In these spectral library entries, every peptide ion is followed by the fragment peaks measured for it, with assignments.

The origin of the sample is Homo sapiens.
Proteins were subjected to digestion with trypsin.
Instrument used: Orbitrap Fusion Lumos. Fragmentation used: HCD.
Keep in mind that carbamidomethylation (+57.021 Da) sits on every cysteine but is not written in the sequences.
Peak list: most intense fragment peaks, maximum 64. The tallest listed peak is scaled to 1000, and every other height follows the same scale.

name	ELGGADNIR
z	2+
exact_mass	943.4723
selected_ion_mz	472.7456
# m/z	I	assignment
102.055	53	a1
104.017	38
110.071	130
120.081	33
129.066	56	GA internal
129.102	200
130.032	33
130.086	59
136.076	444
141.066	62
141.102	44
147.059	50
147.113	109
169.097	54
173.129	35
175.119	168	y1
183.149	96
186.088	45	GGA internal
197.129	328
200.140	35
201.124	31
204.135	83
207.113	41
211.144	67
215.139	556	a2
225.124	216	b2-18
228.663	47
237.609	39
243.135	77	b2
244.166	116
246.182	88
249.161	99
252.110	105
254.151	56
267.117	57
275.172	85
282.146	66	b3-18
288.204	62	y2
294.659	44	y5^2
311.173	44
339.137	36
339.169	63	b4-18
343.147	47
402.247	235	y3
416.225	417
444.194	44
456.321	65
489.305	63
500.252	34	y4-17
502.207	33
517.275	347	y4
539.267	33
588.312	186	y5
628.312	34	y6-17
645.333	183	y6
663.350	85
684.329	36
685.329	49	y7-17
702.355	1000	y7
726.415	33
734.388	193
815.434	31	y8
831.442	195
870.424	50
Confidence in the match: 99%

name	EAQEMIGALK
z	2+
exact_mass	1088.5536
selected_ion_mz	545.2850
# m/z	I	assignment
129.103	300	y1-18
130.086	134	y1-17
136.076	172
141.103	303
147.113	439	y1
155.082	197
159.092	78
169.097	802
171.113	124
173.092	179	a2
175.119	187
183.077	241	b2-18
185.165	103
197.129	95
200.104	101
201.124	80
226.119	81
240.135	692
241.082	123
242.151	142	IGA internal
244.130	127
258.110	112
260.198	153	y2
262.141	686
284.198	132
286.143	105
311.136	367	b3-18
337.188	83
375.225	272
388.257	641	y4
399.226	486
408.226	109
423.154	99
426.237	402
432.247	310
436.241	305	y8-18^2
440.179	304	b4-18
444.248	338
479.263	98
495.768	90
501.342	370	y5
527.315	176
609.350	96
612.337	607
632.382	446	y6
666.371	196
683.375	232
743.415	100	y7-18
754.411	182
761.425	571	y7
787.468	201
797.412	101
848.426	204
851.465	1000
854.445	82
872.458	168	y8-17
874.493	81
876.432	103
889.479	171	y8
922.503	307
961.516	94
971.461	151
990.531	78
993.539	196
Confidence in the match: 99%

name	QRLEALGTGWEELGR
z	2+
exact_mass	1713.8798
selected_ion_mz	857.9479
# m/z	I	assignment
147.112	53
159.091	65	W immonium
171.113	41	LG internal
175.118	126	y1
185.164	79
186.087	38
199.108	35
213.159	46
215.139	64
242.150	104	ALG internal
244.165	42
268.140	87	b2-17
285.162	53	b2
345.226	76	y3
417.219	53
474.268	83	y4
527.295	57	b4
546.262	44
595.324	35
596.803	39
687.383	52
709.328	107
723.419	39
765.393	69
808.393	93
824.366	42
829.380	35	y7-17
835.470	234
835.959	137
836.439	39
840.427	106
841.456	56
846.406	50	y7
848.940	609	p-18^2
849.439	1000	p-17^2
863.411	123
912.411	41
926.508	44	b9
939.441	45
962.475	95
996.458	169
1004.480	154	y9
1019.514	36
1030.478	43
1045.463	53
1075.566	58
1112.591	35	b10
1117.554	72	y10
1143.526	111
1188.598	121	y11
1192.590	79
1208.532	59
1230.558	64
1241.627	77	b11
1249.577	44
1287.578	142
1317.648	89	y12
1322.603	49
1370.662	108	b12
1372.734	42
1373.756	126
1430.725	117	y13
1540.774	57	b14
1541.778	69	b14 isotope
Confidence in the match: 99%

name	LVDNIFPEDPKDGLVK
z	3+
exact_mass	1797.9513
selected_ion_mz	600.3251
# m/z	I	assignment
147.113	138	y1
169.134	55
175.119	67
185.165	787	a2
197.129	63
199.181	223
200.140	90	NI-28 internal
201.124	76
213.160	223	b2
227.176	106
228.135	83	NI internal
230.078	547	DN internal
233.166	54
246.182	52	y2
249.124	81
256.203	75
277.119	103
315.168	104
328.188	55	b3
329.147	82	VDN internal
342.131	124	PED internal
343.163	438	DNI internal
378.736	219	y7^2
397.210	69
408.718	57
414.237	52	a4
416.289	92	y4
442.232	83	b4
489.201	78	FPED internal
490.228	69	DNIF internal
510.296	54
511.291	66	PKDGL internal
531.315	66	y5
549.298	567	y10^2
551.332	213
552.335	299
610.358	80	PKDGLV internal
612.347	78
622.833	422	y11^2
682.308	64	PEDPKD internal
698.426	120
756.464	540	y7
792.460	77
793.908	110	y14^2
809.471	96
810.475	100
816.425	62
821.430	112
843.441	60	y15^2
852.419	71
859.447	75
860.451	82
871.488	122	y8
873.459	54
913.501	203
922.555	57
923.557	86
951.480	119
972.522	72
973.530	130
974.505	161
1000.530	90	y9
1097.587	1000	y10
1244.654	224	y11
Confidence in the match: 99%

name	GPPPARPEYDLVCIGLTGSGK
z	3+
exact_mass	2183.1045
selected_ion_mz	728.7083
# m/z	I	assignment
175.119	81
183.113	74
189.106	75
201.124	237
204.135	63	y2
214.119	77
229.119	113
240.135	112
244.166	218
252.135	67	b3
260.143	1000
260.197	93
283.143	79
288.138	179
344.158	80
345.160	104
348.189	109	y4
371.232	69
388.257	115
449.237	162	y5
474.205	66
487.327	122
562.316	69	y6
597.302	67	b11^2
613.335	85
619.343	368	y7
628.343	70
636.374	81
650.389	115
658.865	62
668.342	116
700.427	145
704.354	69
721.426	139
732.425	167	y8
737.408	65
868.506	516
869.498	229
892.457	376	y9
926.442	113
942.464	105
955.490	176
967.000	310	y18^2
982.538	160
983.543	166
991.519	111	y10
1006.518	66	y19-18^2
1007.017	90	y19-17^2
1015.532	841	y19^2
1039.515	71
1080.514	217	b10
1084.529	122
1086.609	125	y11-18
1111.576	74
1138.586	102
1168.602	600
1169.604	614
1193.598	138	b11
1199.559	192
1244.682	104
1292.670	111	b12
1293.643	125
1335.692	109
1336.699	127
Confidence in the match: 99%